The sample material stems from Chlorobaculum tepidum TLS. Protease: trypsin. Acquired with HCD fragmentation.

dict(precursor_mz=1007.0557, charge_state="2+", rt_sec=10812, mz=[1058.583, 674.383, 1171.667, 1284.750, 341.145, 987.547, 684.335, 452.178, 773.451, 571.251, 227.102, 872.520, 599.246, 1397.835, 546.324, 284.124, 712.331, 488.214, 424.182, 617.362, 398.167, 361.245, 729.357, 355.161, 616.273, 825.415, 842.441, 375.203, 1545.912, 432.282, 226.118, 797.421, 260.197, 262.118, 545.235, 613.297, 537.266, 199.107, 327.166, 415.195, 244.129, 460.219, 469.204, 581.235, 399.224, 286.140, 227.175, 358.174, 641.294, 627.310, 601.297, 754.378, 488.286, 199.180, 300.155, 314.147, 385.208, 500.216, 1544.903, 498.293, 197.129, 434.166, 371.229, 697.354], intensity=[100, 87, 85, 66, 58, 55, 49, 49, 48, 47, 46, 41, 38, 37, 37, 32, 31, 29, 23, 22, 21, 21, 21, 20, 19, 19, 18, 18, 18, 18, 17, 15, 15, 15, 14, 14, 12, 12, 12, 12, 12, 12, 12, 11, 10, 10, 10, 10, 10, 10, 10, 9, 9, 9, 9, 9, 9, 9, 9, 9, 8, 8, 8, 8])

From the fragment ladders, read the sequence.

Precursor: m/z 1007.0557; charge: 2+; neutral mass: 2012.097 Da.

y-ion ladder, read starting at the C-terminus, from H2O plus a proton (19.018):
y2 260.197: +241.179 = a gap, perhaps K + L/I
y3 361.245: +101.048 = T
y4 432.282: +71.037 = A
y5 546.324: +114.042 = N
y6 617.362: +71.038 = A
y7 674.383: +57.021 = G
y8 773.451: +99.068 = V
y9 872.520: +99.069 = V
y10 987.547: +115.027 = D
y11 1058.583: +71.036 = A
y12 1171.667: +113.084 = L/I
y13 1284.750: +113.083 = L/I
y14 1397.835: +113.085 = L/I
y15 1544.903: +147.068 = F
Subtract the last y ion from the whole peptide (MH+): 468.20 = an unresolved gap

Beginning at a proton (1.007), read the b ions from the N-terminus:
b? 226.118: +225.111 = a gap, perhaps P + Q
b? 355.161: +129.043 = E
b? 469.204: +114.043 = N
b? 616.273: +147.069 = F
b? 729.357: +113.084 = L/I
b? 842.441: +113.084 = L/I

Combined: [225.111 Da]ENFLLLADVVGANAT[241.179 Da]. These steps give only the mass of each gap. Mass does not tell L from I, so L stands for either.

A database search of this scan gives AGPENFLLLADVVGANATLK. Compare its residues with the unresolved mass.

225.111 Da is AGP, whose residues add up to 225.111.
241.179 Da is LK, whose residues add up to 241.179.
Whole peptide: calculated 2012.094 Da, measured 2012.097.

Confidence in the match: 0.99
Fragment assignments: internal PE-CO = 199.107; internal LL-CO = 199.180; b3 = 226.118; internal PE = 227.102; internal LL = 227.175; y2 = 260.197; internal NF = 262.118; internal GPE = 284.124; internal ADV = 286.140; internal LAD = 300.155; internal GANA = 314.147; a4 = 327.166; internal PEN = 341.145; b4 = 355.161; internal ANAT = 358.174; y3 = 361.245; internal NFL = 375.203; internal ADVV = 385.208; internal GPEN = 398.167; internal LADV = 399.224; y4 = 432.282; b5-NH3 = 452.178; b5 = 469.204; internal PENF = 488.214; internal NFLL = 488.286; y5 = 546.324; b6-NH3 = 599.246; internal PENFL = 601.297; b6 = 616.273; y6 = 617.362; y7 = 674.383; b7-NH3 = 712.331; b7 = 729.357; y8 = 773.451; b8-NH3 = 825.415; b8 = 842.441; y9 = 872.520; y10 = 987.547; y11 = 1058.583; y12 = 1171.667; y13 = 1284.750; y14 = 1397.835; y15 = 1544.903